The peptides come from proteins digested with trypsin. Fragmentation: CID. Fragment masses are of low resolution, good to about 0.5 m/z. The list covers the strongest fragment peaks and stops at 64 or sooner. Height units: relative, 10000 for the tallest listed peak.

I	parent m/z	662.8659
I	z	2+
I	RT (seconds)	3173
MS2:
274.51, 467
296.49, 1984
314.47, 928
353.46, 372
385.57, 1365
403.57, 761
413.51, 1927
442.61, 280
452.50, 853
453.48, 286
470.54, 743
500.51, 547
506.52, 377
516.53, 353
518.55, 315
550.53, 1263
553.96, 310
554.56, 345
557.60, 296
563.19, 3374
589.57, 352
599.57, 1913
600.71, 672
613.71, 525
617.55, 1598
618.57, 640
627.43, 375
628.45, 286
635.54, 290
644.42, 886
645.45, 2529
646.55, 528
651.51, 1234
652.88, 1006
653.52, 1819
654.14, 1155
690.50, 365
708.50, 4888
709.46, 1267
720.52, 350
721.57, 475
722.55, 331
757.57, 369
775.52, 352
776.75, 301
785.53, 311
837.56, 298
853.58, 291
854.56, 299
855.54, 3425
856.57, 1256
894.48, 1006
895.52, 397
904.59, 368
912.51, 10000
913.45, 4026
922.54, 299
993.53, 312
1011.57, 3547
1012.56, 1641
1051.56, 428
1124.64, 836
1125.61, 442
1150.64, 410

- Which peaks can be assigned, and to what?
  274.51 = y2+ | 296.49 = b3-H2O+ | 314.47 = b3+ | 385.57 = a4+ | 413.51 = b4+ | 452.50 = b5-H2O+ | 453.48 = b5-H2O+ M+1 | 470.54 = b5+ | 506.52 = y9++ | 550.53 = y4+ | 563.19 = y10++ | 599.57 = b6-H2O+ | 600.71 = b6-H2O+ M+1 | 617.55 = b6+ | 618.57 = b6+ M+1 | 651.51 = y5+ | 654.14 = parent-H2O++ | 690.50 = y6-H2O+ | 708.50 = y6+ | 709.46 = y6+ M+1 | 757.57 = b8-H2O+ | 775.52 = b8+ | 837.56 = y7-H2O+ | 855.54 = y7+ | 856.57 = y7+ M+1 | 904.59 = b9-H2O+ | 912.51 = y8+ | 913.45 = y8+ M+1 | 922.54 = b9+ | 1011.57 = y9+ | 1012.56 = y9+ M+1 | 1051.56 = b10+ | 1124.64 = y10+ | 1125.61 = y10+ M+1 | 1150.64 = b11+

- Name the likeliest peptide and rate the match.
  * VTIVGFGTFEVR (0.99)

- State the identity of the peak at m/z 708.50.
  m/z 708.50 corresponds to y6+, i.e. the last 6 residues (GTFEVR), charge 1+.

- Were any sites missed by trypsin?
  No missed cleavages.